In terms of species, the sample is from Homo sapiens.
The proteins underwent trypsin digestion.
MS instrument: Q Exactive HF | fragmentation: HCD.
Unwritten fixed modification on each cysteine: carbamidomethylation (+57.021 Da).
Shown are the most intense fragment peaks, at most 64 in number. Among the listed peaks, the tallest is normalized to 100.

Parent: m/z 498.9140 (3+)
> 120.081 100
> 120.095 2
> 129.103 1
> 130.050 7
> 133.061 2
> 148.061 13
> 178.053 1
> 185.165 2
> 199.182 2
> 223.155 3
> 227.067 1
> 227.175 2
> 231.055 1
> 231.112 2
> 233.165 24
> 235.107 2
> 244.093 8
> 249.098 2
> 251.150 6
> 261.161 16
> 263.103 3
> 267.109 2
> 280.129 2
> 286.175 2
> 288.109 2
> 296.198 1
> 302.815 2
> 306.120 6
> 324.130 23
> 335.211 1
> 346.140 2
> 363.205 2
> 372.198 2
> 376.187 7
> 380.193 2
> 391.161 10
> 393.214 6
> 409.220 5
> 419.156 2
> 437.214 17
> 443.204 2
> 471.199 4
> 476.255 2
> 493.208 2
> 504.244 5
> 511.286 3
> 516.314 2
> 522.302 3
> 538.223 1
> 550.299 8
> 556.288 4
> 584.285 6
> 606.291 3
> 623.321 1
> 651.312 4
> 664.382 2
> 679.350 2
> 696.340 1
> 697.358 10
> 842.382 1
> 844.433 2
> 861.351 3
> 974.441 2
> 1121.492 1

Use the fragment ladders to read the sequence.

The precursor ion (m/z 498.9140, charge 3+) has a neutral mass of 1493.720 Da.

y series (read from the C-terminus; start 19.018, water plus a proton):
y1 148.061: +129.043 = E
y? 511.286: +363.225 = a gap, left open
y? 697.358: +186.072 = possibly W, or A + D, or E + G (order not shown)
y? 844.433: +147.075 = F
MH+ minus the last y ion: 650.29 = a gap, left open

b series, read from the N-terminus, beginning at a proton (1.007):
b2 261.161: +260.154 = possibly F + L/I (order not shown)
b3 376.187: +115.026 = D
b4 504.244: +128.057 = Q
b5 651.312: +147.068 = F
b? 1121.492: +470.180 = a gap, left open
Subtracting water and the last b ion from MH+: 355.22 = a gap, left open

Between the cleavages of b 1121.492 and y 511.286, by the precursor mass: 137.04 = H
Between the cleavages of b 1121.492 and y 148.061, by the precursor mass: 226.18 = possibly L/I + L/I

These singly charged ions give only part of the sequence: <260.154>DQFF<186.072>H<226.18>E.

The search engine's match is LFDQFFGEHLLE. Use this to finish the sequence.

The gap of 260.154 is LF, calculated 260.152.
The gap of 186.072 is GE, calculated 186.064.
The gap of 226.18 is LL, calculated 226.168.
Its calculated mass is 1493.719 Da, and the precursor gives 1493.720.

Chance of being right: 0.99
Matched peaks:
m/z 148.061: y1
m/z 511.286: y4
m/z 697.358: y6
m/z 844.433: y7
m/z 261.161: b2
m/z 376.187: b3
m/z 504.244: b4
m/z 651.312: b5
m/z 1121.492: b9
m/z 130.050: y1-H2O
m/z 679.350: y6-H2O
m/z 233.165: a2
m/z 623.321: a5
m/z 199.182: int(LL-CO)
m/z 223.155: int(HL-CO)
m/z 227.175: int(LL)
m/z 235.107: int(FD-CO)
m/z 244.093: int(DQ)
m/z 249.098: int(EH-H2O)
m/z 251.150: int(HL)
m/z 263.103: int(FD)
m/z 267.109: int(EH)
m/z 306.120: int(GEH-H2O)
m/z 324.130: int(GEH)
m/z 380.193: int(EHL)
m/z 391.161: int(FDQ)
m/z 437.214: int(GEHL)
m/z 471.199: int(FGEH)
m/z 120.081: imm(F)